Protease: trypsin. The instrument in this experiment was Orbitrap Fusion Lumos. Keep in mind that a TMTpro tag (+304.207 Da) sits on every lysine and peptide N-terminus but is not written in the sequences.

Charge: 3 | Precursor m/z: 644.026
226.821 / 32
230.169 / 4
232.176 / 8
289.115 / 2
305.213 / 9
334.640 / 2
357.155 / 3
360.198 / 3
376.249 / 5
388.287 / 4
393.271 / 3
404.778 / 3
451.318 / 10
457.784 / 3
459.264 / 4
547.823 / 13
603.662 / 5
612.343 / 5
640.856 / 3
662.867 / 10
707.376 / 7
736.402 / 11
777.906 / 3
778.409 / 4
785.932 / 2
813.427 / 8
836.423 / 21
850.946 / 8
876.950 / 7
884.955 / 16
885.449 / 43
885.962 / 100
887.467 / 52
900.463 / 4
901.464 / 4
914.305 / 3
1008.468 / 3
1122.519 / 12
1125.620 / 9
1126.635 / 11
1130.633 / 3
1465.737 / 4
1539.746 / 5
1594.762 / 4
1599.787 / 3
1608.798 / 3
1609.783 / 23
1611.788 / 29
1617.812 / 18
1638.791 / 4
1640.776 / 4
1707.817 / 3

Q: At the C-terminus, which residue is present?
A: R, arginine.

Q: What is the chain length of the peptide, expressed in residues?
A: 13 residues.

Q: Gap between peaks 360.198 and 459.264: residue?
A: The distance between the peaks is 99.066, which fits the residue mass of valine (V), 99.068.

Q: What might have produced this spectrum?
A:
1. AKGGGDETFVQGR [0.99]

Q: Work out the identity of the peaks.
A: 360.198: y3; 459.264: y4; 707.376: y6; 836.423: y7; 1008.468: y9; 1122.519: y11; 777.906: y12++; 376.249: b1; 404.778: b2++; 547.823: b6++; 612.343: b7++; 662.867: b8++; 736.402: b9++; 785.932: b10++; 305.213: tag ion; 778.409: y12++ isotope

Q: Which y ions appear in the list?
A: y3, y4, y6, y7, y9, y11 and y12.